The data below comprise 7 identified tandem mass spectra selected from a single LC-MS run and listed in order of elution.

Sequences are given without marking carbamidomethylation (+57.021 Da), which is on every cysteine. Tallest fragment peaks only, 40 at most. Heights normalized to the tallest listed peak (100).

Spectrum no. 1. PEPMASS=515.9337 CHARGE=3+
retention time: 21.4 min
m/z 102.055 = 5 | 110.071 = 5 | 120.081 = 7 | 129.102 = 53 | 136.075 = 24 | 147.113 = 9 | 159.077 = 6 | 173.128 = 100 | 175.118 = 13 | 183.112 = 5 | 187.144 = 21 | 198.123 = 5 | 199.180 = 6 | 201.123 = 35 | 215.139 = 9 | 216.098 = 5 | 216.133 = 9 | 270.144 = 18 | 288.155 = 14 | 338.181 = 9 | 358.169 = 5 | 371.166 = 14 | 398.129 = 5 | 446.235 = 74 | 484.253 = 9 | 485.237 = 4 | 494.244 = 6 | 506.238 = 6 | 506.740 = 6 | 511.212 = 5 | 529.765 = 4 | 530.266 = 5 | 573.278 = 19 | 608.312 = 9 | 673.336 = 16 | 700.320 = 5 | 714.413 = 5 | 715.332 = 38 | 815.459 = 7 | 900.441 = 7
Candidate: SLSLSAGSKPGDPSSR (confidence 99%)
Bonds covered: 8 of 15
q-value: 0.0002
Observed mass: 1544.779 Da
Fragment assignments: 159.077 [int(SA)]; 173.128 [a2]; 175.118 [y1]; 183.112 [b2-H2O]; 198.123 [int(SK-H2O)]; 201.123 [b2]; 216.098 [int(SAG)]; 216.133 [int(SK)]; 270.144 [b3-H2O]; 288.155 [b3]; 358.169 [y7^2+]; 446.235 [y4]; 485.237 [y10-H2O^2+]; 494.244 [y10^2+]; 529.765 [y11^2+]; 530.266 [y11^2+ isotope]; 573.278 [y12^2+]; 673.336 [y14^2+]; 715.332 [y7]

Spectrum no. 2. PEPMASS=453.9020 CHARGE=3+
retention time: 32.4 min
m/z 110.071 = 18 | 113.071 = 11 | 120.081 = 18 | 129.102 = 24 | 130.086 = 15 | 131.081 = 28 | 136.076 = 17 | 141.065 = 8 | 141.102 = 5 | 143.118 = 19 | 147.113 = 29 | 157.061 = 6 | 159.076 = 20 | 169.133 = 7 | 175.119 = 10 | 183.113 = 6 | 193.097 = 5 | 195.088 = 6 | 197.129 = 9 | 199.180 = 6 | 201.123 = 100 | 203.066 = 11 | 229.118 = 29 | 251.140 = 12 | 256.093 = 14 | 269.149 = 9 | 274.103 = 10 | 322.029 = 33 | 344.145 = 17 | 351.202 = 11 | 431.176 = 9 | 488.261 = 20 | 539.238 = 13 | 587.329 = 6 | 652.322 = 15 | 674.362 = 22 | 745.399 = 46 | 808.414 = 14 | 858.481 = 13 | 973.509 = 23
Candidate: ASDIDIASVHGFK (confidence 99%)
Bonds covered: 10 of 12
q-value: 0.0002
Observed mass: 1358.684 Da
Fragment assignments: 110.071 [immonium H]; 120.081 [immonium F]; 129.102 [y1-H2O]; 130.086 [y1-NH3]; 131.081 [a2]; 141.065 [b2-H2O]; 147.113 [y1]; 159.076 [b2]; 195.088 [int(HG)]; 201.123 [int(DI-CO)]; 203.066 [int(SD)]; 229.118 [int(DI)]; 256.093 [b3-H2O]; 274.103 [b3]; 344.145 [int(DID)]; 351.202 [y3]; 431.176 [int(SDID)]; 488.261 [y4]; 587.329 [y5]; 674.362 [y6]; 745.399 [y7]; 858.481 [y8]; 973.509 [y9]

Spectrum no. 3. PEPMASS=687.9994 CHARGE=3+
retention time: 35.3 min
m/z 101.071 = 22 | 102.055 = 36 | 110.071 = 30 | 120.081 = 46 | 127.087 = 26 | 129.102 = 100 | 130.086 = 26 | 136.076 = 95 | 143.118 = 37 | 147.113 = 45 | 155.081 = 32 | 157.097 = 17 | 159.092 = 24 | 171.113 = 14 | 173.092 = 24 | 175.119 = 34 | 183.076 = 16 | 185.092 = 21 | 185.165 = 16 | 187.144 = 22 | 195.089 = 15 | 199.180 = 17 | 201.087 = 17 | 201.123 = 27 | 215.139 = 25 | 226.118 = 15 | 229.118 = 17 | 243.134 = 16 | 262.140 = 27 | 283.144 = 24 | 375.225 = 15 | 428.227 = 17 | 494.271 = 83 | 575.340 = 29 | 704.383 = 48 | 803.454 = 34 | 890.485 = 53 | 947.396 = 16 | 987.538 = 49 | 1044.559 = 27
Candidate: EAEEKDSSAAGPSVESLLDK (confidence 99%)
Bonds covered: 11 of 19
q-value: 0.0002
Observed mass: 2060.976 Da
Fragment assignments: 102.055 [a1]; 127.087 [int(GP-CO)]; 129.102 [y1-H2O]; 130.086 [y1-NH3]; 147.113 [y1]; 155.081 [int(GP)]; 157.097 [int(PS-CO)]; 173.092 [a2]; 183.076 [b2-H2O]; 185.092 [int(PS)]; 201.087 [b2]; 201.123 [int(SL)]; 226.118 [int(AGP)]; 229.118 [int(VE)]; 262.140 [y2]; 375.225 [y3]; 494.271 [y9^2+]; 575.340 [y5]; 704.383 [y6]; 803.454 [y7]; 890.485 [y8]; 947.396 [b9]; 987.538 [y9]; 1044.559 [y10]

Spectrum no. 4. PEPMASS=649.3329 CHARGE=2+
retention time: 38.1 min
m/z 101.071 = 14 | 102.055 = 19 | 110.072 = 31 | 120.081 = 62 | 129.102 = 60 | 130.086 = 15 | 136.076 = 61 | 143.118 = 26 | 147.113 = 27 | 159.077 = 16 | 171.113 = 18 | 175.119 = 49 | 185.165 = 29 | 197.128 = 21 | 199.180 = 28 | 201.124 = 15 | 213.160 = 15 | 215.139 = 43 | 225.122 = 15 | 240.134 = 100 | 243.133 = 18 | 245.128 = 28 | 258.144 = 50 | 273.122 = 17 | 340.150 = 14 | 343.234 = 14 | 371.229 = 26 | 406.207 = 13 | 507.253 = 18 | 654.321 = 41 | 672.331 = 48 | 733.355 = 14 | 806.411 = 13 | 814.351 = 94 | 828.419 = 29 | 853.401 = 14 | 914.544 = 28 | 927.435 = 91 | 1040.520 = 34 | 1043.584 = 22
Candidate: ASVIICFTSSGR (confidence 99%)
Bonds covered: 8 of 11
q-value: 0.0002
Observed mass: 1296.651 Da
Fragment assignments: 120.081 [immonium F]; 159.077 [b2]; 175.119 [y1]; 185.165 [int(VI-CO)]; 213.160 [int(VI)]; 240.134 [b3-H2O]; 258.144 [b3]; 343.234 [a4]; 371.229 [b4]; 406.207 [y4]; 507.253 [y5]; 654.321 [y6]; 814.351 [y7]; 927.435 [y8]; 1040.520 [y9]

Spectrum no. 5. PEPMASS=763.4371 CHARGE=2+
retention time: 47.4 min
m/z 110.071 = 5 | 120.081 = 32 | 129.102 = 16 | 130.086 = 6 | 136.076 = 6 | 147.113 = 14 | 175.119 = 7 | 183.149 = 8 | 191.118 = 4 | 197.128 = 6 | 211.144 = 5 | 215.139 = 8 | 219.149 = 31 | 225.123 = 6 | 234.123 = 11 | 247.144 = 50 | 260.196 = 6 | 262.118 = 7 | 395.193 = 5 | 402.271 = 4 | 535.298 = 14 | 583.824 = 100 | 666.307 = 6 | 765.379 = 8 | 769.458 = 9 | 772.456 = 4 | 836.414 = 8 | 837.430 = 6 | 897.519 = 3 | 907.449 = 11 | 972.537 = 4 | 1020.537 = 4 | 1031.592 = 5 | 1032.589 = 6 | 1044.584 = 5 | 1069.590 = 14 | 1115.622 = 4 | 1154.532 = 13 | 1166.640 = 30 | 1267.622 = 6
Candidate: VFIPPAEEAAVAALK (confidence 99%)
Bonds covered: 8 of 14
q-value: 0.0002
Observed mass: 1524.860 Da
Fragment assignments: 120.081 [immonium F]; 129.102 [y1-H2O]; 130.086 [y1-NH3]; 147.113 [y1]; 183.149 [int(IP-CO)]; 211.144 [int(IP)]; 219.149 [a2]; 247.144 [b2]; 260.196 [y2]; 395.193 [int(PPAE)]; 402.271 [y4]; 535.298 [y11^2+]; 583.824 [y12^2+]; 772.456 [y8]; 972.537 [y10]; 1069.590 [y11]; 1166.640 [y12]

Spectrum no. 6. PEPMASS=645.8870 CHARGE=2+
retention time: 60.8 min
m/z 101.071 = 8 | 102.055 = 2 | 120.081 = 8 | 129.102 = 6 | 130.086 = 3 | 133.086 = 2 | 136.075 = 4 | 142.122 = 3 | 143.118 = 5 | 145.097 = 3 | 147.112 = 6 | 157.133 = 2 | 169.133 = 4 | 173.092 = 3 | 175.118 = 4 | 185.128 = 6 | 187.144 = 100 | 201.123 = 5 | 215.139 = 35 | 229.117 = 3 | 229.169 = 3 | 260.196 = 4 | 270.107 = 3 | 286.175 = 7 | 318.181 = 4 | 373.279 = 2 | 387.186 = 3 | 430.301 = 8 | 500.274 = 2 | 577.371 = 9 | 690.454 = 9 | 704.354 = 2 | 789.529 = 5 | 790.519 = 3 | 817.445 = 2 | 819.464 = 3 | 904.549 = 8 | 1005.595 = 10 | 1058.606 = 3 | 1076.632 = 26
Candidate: TLATDVLFGLLK (confidence 99%)
Bonds covered: 10 of 11
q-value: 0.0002
Observed mass: 1289.759 Da
Fragment assignments: 120.081 [immonium F]; 129.102 [y1-H2O]; 130.086 [y1-NH3]; 145.097 [int(AT-CO)]; 147.112 [y1]; 157.133 [int(LA-CO)]; 173.092 [int(AT)]; 185.128 [int(LA)]; 187.144 [a2]; 215.139 [b2]; 260.196 [y2]; 286.175 [b3]; 318.181 [int(LFG)]; 373.279 [y3]; 387.186 [int(ATDV)]; 430.301 [y4]; 577.371 [y5]; 690.454 [y6]; 789.529 [y7]; 904.549 [y8]; 1005.595 [y9]; 1076.632 [y10]

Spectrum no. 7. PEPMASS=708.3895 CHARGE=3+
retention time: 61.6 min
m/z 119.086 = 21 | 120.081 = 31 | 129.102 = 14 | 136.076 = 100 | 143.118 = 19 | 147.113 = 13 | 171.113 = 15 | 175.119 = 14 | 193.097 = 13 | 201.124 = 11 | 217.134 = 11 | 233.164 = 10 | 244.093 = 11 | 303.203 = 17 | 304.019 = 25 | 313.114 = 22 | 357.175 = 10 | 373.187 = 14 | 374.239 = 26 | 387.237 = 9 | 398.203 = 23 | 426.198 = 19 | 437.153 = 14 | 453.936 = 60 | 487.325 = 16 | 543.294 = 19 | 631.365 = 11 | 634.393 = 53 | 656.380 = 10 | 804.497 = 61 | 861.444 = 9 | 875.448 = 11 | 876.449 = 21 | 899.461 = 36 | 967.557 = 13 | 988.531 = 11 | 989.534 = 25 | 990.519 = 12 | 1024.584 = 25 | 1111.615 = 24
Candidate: LGPFQLQDLSGYGIFLAGVK (confidence 99%)
Bonds covered: 13 of 19
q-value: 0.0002
Observed mass: 2122.147 Da
Fragment assignments: 120.081 [immonium F]; 129.102 [y1-H2O]; 136.076 [immonium Y]; 143.118 [a2]; 147.113 [y1]; 171.113 [b2]; 201.124 [int(LS)]; 244.093 [int(QD)]; 303.203 [y3]; 357.175 [int(LQD)]; 373.187 [int(PFQ)]; 374.239 [y4]; 487.325 [y5]; 543.294 [b5]; 634.393 [y6]; 656.380 [b6]; 804.497 [y8]; 899.461 [b8]; 967.557 [y9]; 1024.584 [y10]; 1111.615 [y11]

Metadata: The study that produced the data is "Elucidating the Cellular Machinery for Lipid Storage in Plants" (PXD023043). The sample was obtained from Nicotiana benthamiana. Sample conditions: material: leaf GFP affinity capture eluate; extract: GFP-Trap pull-down, in-gel trypsin digest. The digestion used trypsin. Measured on Q Exactive.